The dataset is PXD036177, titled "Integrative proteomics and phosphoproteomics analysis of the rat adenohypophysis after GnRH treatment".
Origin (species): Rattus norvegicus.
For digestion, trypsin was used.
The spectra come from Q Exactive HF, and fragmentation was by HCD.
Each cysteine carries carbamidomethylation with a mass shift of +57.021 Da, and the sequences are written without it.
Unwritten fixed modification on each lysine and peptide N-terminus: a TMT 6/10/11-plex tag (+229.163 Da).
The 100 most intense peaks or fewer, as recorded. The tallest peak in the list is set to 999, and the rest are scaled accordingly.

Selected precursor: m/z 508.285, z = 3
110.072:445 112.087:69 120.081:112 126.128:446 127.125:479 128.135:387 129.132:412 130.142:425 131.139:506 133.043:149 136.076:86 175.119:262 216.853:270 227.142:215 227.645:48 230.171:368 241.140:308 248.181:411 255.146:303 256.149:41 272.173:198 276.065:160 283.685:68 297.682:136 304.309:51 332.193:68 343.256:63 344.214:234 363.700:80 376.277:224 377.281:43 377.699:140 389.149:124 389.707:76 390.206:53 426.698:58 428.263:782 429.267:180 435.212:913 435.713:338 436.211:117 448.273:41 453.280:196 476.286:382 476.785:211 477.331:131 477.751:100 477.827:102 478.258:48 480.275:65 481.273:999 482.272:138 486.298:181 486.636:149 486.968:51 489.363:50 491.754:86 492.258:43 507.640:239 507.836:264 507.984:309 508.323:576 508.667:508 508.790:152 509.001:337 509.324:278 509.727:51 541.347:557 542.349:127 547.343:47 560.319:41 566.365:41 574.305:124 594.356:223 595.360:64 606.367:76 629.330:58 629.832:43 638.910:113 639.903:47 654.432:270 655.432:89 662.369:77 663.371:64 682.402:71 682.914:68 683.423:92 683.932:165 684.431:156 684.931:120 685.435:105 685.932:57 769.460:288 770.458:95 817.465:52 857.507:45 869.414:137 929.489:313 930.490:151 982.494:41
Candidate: NHLCDLLGVPR
Estimated confidence: 99%
Formula: C63[13C]4H112N19[15N]O18S
Theoretical neutral mass: 1521.8289 Da
Explained intensity: 61%
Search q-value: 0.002
Neutral mass: 1521.833 Da
Order not shown by the fragments: G8-V9
Peak annotations:
ion	m/z
Imm-H	110.072
Imm-R-NH3	112.087
reporter	126.128
reporter	127.125
reporter	128.135
reporter	129.132
reporter	130.142
reporter	131.139
Imm-C(cam)	133.043
y1	175.119
intact tag	230.171
b2²⁺	241.140
y2-NH3	255.146
y2-NH3+i	256.149
y2	272.173
internal CD	276.065
b3²⁺	297.682
b1	344.214
b4²⁺	377.699
internal LCD	389.149
b5-NH3²⁺	426.698
y4	428.263
y4+i	429.267
b5²⁺	435.212
b5²⁺+i	435.713
b5²⁺+2i	436.211
a2	453.280
b2	481.273
b2+i	482.272
b6²⁺	491.754
b6²⁺+i	492.258
y5	541.347
y5+i	542.349
a3	566.365
b3	594.356
b3+i	595.360
y6	654.432
y6+i	655.432
y7	769.460
y7+i	770.458
b5	869.414
y8	929.489
y8+i	930.490
b6	982.494